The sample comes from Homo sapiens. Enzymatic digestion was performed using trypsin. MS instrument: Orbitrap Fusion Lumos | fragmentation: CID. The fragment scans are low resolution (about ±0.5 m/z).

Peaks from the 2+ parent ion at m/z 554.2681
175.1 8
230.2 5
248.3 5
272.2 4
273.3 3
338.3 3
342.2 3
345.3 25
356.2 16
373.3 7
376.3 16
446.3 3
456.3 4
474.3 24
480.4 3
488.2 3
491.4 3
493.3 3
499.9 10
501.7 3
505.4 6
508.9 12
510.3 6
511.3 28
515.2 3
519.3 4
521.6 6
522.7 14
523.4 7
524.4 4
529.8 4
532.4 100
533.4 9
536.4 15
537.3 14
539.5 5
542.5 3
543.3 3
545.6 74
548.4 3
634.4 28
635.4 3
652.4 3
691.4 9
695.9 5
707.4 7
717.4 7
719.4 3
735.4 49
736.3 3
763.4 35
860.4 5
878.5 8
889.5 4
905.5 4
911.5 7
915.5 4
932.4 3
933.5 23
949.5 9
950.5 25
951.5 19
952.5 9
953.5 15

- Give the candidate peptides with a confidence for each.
  (+229.16)-DEC(+57.02)TPTR (85%); something else (15%)

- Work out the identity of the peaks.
  175.1 = y1, 345.3 = b1, 356.2 = y3-NH3, 373.3 = y3, 446.3 = a2, 474.3 = b2 or y4, 545.6 = precursor-H2O++, 634.4 = b3 or y5, 707.4 = a4, 717.4 = b4-H2O, 735.4 = b4, 736.3 = b4 isotope, 763.4 = y6, 905.5 = a6, 915.5 = b6-H2O, 933.5 = b6

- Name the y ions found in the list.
  y1, y3 and y6.

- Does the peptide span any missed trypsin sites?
  None.

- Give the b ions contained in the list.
  b1, b4 and b6.

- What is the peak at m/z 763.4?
  The ion at m/z 763.4 is y6, corresponding to the last 6 residues (ECTPTR), charge 1+.